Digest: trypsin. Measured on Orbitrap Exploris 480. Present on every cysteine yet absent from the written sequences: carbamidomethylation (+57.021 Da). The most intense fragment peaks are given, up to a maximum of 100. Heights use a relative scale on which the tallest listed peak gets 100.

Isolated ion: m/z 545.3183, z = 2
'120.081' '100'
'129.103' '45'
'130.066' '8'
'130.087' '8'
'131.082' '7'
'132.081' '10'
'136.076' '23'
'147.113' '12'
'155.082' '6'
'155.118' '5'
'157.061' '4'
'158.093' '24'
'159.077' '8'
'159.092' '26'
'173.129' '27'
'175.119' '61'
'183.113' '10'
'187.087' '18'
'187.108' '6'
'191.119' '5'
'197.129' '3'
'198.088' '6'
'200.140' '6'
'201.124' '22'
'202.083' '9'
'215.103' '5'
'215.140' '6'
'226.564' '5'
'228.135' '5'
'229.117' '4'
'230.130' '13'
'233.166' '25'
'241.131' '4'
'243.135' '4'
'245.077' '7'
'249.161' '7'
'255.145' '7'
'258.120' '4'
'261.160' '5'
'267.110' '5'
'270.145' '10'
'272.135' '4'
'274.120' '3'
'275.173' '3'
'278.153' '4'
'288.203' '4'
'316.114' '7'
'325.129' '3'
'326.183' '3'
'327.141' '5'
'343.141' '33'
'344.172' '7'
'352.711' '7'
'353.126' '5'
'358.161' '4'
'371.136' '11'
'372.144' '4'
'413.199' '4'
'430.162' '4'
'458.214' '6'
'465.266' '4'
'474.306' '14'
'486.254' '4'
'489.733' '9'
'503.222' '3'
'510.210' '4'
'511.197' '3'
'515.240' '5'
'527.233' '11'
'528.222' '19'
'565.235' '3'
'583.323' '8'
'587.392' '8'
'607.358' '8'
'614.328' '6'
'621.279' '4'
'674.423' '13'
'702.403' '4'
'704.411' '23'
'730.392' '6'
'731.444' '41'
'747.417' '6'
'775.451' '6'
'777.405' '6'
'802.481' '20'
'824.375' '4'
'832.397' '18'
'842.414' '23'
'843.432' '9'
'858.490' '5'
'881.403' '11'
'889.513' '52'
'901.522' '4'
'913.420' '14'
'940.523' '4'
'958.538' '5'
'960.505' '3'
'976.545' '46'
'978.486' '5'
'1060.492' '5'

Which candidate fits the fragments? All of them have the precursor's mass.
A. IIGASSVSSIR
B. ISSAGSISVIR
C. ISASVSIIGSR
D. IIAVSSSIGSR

(B)
The number of matched b and y ions is 3 for A, 10 for B, 5 for C and 2 for D.

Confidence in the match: almost certain
Fragment matches: 175.119 (y1), 288.203 (y2), 474.306 (y4), 587.392 (y5), 674.423 (y6), 731.444 (y7), 802.481 (y8), 889.513 (y9), 976.545 (y10), 201.124 (b2), 158.093 (y1-NH3), 958.538 (y10-H2O), 183.113 (b2-H2O), 270.145 (b3-H2O), 173.129 (a2)